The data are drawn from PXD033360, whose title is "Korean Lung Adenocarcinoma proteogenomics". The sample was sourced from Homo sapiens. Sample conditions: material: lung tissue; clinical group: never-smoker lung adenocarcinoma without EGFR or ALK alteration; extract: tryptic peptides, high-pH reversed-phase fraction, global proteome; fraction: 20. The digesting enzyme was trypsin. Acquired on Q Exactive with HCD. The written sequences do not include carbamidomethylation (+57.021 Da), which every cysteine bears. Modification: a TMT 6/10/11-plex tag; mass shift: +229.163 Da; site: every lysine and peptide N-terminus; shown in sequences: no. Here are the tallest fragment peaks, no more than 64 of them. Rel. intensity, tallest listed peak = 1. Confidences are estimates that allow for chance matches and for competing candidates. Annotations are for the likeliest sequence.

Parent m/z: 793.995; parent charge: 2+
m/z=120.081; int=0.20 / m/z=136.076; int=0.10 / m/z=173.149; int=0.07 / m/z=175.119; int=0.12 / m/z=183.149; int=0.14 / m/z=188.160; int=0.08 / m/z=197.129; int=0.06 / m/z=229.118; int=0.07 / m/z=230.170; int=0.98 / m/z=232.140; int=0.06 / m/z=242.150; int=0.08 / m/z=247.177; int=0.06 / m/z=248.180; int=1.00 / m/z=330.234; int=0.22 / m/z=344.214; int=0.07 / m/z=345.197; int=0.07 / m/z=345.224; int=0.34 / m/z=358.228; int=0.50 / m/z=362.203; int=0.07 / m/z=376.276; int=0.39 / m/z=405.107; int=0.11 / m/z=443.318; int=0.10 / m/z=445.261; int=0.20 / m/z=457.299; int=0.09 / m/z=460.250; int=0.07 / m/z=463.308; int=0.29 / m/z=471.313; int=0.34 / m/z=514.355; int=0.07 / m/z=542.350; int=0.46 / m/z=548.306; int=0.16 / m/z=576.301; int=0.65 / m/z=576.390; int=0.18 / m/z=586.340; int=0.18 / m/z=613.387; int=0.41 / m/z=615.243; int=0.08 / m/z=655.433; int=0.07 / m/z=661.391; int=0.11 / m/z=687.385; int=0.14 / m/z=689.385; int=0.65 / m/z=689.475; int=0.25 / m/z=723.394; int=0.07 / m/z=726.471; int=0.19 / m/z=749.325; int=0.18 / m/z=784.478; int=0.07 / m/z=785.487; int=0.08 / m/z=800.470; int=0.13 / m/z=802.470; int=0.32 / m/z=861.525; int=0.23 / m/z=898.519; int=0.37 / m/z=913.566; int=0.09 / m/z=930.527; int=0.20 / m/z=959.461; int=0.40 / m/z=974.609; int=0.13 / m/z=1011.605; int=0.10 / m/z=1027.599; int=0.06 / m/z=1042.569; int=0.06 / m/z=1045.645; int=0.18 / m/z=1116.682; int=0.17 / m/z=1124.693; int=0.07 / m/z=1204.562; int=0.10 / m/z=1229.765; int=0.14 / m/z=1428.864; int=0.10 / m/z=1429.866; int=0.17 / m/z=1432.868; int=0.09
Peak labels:
- intact tag, 230.170
- int. ALG, 242.150
- a1, 330.234
- b1, 358.228
- y1, 376.276
- a2, 443.318
- y2, 463.308
- b2, 471.313
- a3, 514.355
- b3, 542.350
- y3, 576.390
- b4, 613.387
- y4, 689.475
- b5, 726.471
- p-NH3^2, 785.487
- y6, 861.525
- b7, 898.519
- y7, 974.609
- b8, 1011.605
- y8, 1045.645
- y9, 1116.682
- b9, 1124.693
- y10, 1229.765
Match: QLAALGDILSK (confidence 99%)
Chemical formula: C66[13C]8H129N15[15N]2O20
Calculated mass: 1585.9809 Da
Explained intensity: 46%
Backbone bonds with an ion: 9 of 10
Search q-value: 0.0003
Protein match: Rho guanine nucleotide exchange factor 11 (ARHGEF11, O15085)
Organism: Homo sapiens
Measured neutral mass: 1585.975 Da